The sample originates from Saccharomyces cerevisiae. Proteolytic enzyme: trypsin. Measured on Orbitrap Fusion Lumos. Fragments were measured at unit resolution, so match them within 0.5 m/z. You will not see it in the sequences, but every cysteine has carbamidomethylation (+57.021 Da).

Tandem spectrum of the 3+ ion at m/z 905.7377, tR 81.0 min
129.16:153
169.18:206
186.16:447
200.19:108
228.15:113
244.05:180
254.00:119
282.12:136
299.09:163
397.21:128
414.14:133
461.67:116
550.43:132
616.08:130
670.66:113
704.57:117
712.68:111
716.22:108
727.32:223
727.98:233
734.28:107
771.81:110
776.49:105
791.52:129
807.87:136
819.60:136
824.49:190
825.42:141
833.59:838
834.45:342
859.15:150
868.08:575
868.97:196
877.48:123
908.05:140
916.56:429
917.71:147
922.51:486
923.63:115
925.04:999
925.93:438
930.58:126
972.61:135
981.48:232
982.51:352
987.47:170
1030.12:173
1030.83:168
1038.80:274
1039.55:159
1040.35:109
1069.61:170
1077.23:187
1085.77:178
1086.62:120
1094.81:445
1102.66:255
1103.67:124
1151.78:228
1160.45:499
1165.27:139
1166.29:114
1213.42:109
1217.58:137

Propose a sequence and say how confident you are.
ANLDQNLNS(ph)PDNNRFPSSTSSSNR, probability 99%

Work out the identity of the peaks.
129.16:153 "none"
169.18:206 "none"
186.16:447 "b2"
200.19:108 "none"
228.15:113 "none"
244.05:180 "none"
254.00:119 "none"
282.12:136 "b3-NH3"
299.09:163 "b3"
397.21:128 "b4-NH3"
414.14:133 "b4"
461.67:116 "y9++"
550.43:132 "y5"
616.08:130 "none"
670.66:113 "y12++"
704.57:117 "none"
712.68:111 "none"
716.22:108 "none"
727.32:223 "y13++"
727.98:233 "none"
734.28:107 "none"
771.81:110 "none"
776.49:105 "none"
791.52:129 "none"
807.87:136 "none"
819.60:136 "none"
824.49:190 "none"
825.42:141 "none"
833.59:838 "y15++"
834.45:342 "none"
859.15:150 "none"
868.08:575 "y16-H3PO4++"
868.97:196 "none"
877.48:123 "none"
908.05:140 "none"
916.56:429 "y16++"
917.71:147 "none"
922.51:486 "y9"
923.63:115 "y9 iso1"
925.04:999 "y17-H3PO4++"
925.93:438 "none"
930.58:126 "none"
972.61:135 "none"
981.48:232 "none"
982.51:352 "none"
987.47:170 "none"
1030.12:173 "none"
1030.83:168 "y18++"
1038.80:274 "none"
1039.55:159 "none"
1040.35:109 "none"
1069.61:170 "y10"
1077.23:187 "none"
1085.77:178 "none"
1086.62:120 "none"
1094.81:445 "none"
1102.66:255 "y20-H3PO4++"
1103.67:124 "none"
1151.78:228 "y20++"
1160.45:499 "y21-H3PO4++"
1165.27:139 "b22-H3PO4++"
1166.29:114 "none"
1213.42:109 "none"
1217.58:137 "none"

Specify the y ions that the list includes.
y5, y9, y10, y12, y13, y15, y16, y18 and y20.

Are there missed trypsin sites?
1 missed, following R14.

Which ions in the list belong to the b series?
b2, b3 and b4.

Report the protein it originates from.
Resistance to glucose repression protein 1 (REG1, Q00816), residues 413 to 436.